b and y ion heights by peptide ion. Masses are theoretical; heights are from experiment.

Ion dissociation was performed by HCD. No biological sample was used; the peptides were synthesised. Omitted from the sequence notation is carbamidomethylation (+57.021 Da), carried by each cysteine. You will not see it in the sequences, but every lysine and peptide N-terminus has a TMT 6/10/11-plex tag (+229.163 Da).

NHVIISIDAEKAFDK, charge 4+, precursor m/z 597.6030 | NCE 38
241.140;0.29 <b2²⁺>
290.674;0.68 <b3²⁺>
344.213;0.10 <b1>
347.216;0.32 <b4²⁺>
376.276;0.38 <y1>
403.758;0.07 <b5²⁺>
447.274;0.04 <b6²⁺>
481.272;1.00 <b2>
491.303;0.10 <y2>
533.837;0.11 <y5²⁺>
561.329;0.03 <b8²⁺>
580.340;0.44 <b3>
598.358;0.43 <y6²⁺>
633.877;0.38 <y7²⁺>
638.371;0.12 <y3>
671.379;0.04 <b14³⁺>
691.390;0.38 <y8²⁺>
693.424;0.15 <b4>
709.408;0.10 <y4>
747.932;0.13 <y9²⁺>
791.448;0.51 <y10²⁺>
806.509;0.02 <b5>
847.990;0.29 <y11²⁺>
904.532;0.09 <y12²⁺>

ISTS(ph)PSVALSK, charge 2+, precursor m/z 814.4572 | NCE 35
343.254;0.73 <b1>
376.276;0.63 <y1>
430.286;0.44 <b2>
463.308;0.56 <y2>
531.334;0.17 <b3>
576.392;0.39 <y3>
647.429;0.46 <y4>
746.497;0.16 <y5>
833.529;0.10 <y6>
930.582;1.00 <y7>

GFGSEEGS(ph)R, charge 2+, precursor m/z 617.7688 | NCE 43
175.119;0.95 <y1>
287.192;0.53 <b1>
434.260;0.42 <b2>
491.282;0.54 <b3>
578.314;0.72 <b4>
707.356;1.00 <b5>
836.399;0.41 <b6>
893.420;0.08 <b7>

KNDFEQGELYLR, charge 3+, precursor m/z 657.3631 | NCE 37
175.119;0.33 <y1>
288.203;0.04 <y2>
294.218;0.04 <b1²⁺>
351.239;0.04 <b2²⁺>
408.753;1.00 <b3²⁺>
451.266;0.05 <y3>
482.287;0.09 <b4²⁺>
546.808;0.23 <b5²⁺>
564.350;0.16 <y4>
587.428;0.02 <b1>
610.837;0.16 <b6²⁺>
639.348;0.18 <b7²⁺>
693.393;0.03 <y5>
703.869;0.72 <b8²⁺>
750.414;0.15 <y6>
760.411;0.33 <b9²⁺>
816.498;0.04 <b3>
841.943;0.09 <b10²⁺>
878.473;0.14 <y7>
898.485;0.11 <b11²⁺>
963.566;0.01 <b4>
1007.516;0.08 <y8>
1092.609;0.02 <b5>
1154.584;0.25 <y9>
1269.611;0.03 <y10>
1383.654;0.05 <y11>
1406.732;0.01 <b8>

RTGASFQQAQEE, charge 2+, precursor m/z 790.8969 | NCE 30
148.060;0.09 <y1>
277.103;0.09 <y2>
386.271;0.08 <b1>
405.162;0.10 <y3>
425.243;0.02 <b6²⁺>
476.199;0.05 <y4>
487.319;0.02 <b2>
489.272;0.13 <b7²⁺>
544.340;0.03 <b3>
553.301;0.45 <b8²⁺>
588.820;0.44 <b9²⁺>
604.257;0.04 <y5>
615.378;0.06 <b4>
652.849;0.94 <b10²⁺>
702.410;0.03 <b5>
717.370;1.00 <b11²⁺>
732.316;0.03 <y6>
849.478;0.08 <b6>
977.537;0.15 <b7>
1105.595;0.12 <b8>
1176.632;0.13 <b9>
1304.691;0.05 <b10>